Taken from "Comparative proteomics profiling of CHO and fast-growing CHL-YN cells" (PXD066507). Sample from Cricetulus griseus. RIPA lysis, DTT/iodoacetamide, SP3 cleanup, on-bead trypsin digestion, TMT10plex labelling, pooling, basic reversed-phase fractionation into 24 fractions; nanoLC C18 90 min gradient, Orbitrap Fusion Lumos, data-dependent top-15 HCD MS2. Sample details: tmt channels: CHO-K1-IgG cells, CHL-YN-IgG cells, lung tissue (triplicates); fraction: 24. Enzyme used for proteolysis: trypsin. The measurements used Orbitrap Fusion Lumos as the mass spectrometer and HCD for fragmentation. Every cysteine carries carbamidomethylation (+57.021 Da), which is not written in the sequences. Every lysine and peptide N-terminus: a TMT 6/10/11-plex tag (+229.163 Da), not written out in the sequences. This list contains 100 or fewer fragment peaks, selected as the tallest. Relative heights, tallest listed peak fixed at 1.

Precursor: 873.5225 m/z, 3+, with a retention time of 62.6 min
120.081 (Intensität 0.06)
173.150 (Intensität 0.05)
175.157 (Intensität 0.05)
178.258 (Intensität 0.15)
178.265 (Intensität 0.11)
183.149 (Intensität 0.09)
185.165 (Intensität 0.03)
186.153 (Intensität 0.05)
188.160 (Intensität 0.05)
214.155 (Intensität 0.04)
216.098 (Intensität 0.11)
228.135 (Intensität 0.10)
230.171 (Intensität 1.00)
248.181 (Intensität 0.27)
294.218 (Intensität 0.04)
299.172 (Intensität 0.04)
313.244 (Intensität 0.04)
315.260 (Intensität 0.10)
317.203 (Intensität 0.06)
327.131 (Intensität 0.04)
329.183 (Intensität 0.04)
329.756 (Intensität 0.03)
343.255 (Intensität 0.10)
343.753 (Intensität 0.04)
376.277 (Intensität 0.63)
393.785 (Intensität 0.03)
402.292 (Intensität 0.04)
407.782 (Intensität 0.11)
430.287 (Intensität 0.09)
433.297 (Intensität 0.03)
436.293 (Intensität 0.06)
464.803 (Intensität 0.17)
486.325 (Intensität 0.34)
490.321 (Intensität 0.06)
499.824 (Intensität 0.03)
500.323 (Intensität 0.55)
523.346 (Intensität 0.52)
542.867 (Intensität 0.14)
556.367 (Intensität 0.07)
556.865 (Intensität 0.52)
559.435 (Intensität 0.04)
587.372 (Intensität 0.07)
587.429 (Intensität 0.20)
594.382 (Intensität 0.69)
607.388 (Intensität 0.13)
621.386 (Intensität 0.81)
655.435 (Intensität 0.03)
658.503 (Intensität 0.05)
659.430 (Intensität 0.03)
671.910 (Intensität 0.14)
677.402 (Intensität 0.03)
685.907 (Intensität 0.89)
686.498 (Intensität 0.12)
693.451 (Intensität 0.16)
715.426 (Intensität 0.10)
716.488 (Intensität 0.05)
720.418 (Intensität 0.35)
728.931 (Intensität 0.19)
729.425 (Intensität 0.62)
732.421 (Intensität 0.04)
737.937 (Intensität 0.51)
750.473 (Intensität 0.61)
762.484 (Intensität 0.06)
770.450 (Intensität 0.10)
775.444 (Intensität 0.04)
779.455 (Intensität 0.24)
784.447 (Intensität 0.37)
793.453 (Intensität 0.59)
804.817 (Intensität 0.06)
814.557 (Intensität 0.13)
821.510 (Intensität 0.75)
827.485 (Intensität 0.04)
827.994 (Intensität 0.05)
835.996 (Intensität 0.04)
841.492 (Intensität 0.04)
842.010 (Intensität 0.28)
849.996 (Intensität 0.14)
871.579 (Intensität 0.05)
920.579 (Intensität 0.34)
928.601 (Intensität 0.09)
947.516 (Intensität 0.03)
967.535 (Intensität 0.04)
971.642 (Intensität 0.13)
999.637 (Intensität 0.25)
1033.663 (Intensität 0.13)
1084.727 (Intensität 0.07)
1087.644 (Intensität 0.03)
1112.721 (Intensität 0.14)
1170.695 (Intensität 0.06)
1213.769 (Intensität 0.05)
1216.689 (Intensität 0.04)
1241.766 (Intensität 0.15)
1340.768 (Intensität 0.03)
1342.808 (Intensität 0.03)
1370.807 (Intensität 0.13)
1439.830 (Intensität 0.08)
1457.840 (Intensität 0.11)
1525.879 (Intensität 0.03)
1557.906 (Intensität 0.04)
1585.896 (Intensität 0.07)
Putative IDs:
#1 KVQGGALEESQLVAGVAFK, high, 99%
Calculated monoisotopic mass: 2617.5412 Da | Error: +1.7 ppm | Matched intensity: 73% | Cleavages seen: 18 of 18 | Measured neutral mass: 2617.546 Da | Residues whose order the peaks leave open: none
Ions assigned: 376.277: y1; 523.346: y2; 594.382: y3; 693.451: y4; 750.473: y5; 821.510: y6; 920.579: y7; 1033.663: y8; 587.429: b1; 294.218: b1²⁺; 686.498: b2; 343.753: b2²⁺; 814.557: b3; 407.782: b3²⁺; 871.579: b4; 436.293: b4²⁺; 928.601: b5; 464.803: b5²⁺; 999.637: b6; 500.323: b6²⁺; 1112.721: b7; 556.865: b7²⁺; 1241.766: b8; 621.386: b8²⁺; 1370.807: b9; 685.907: b9²⁺; 1457.840: b10; 729.425: b10²⁺; 1585.896: b11; 793.453: b11²⁺; 849.996: b12²⁺; 1439.830: b10-H2O; 720.418: b10-H2O²⁺; 784.447: b11-H2O²⁺; 559.435: a1; 658.503: a2; 971.642: a6; 1084.727: a7; 1213.769: a8; 1342.808: a9; 1557.906: a11; 216.098: internal SQ; 228.135: internal VQ; 299.172: internal GGAL; 329.183: internal SQL; 120.081: Imm-F; 230.171: intact tag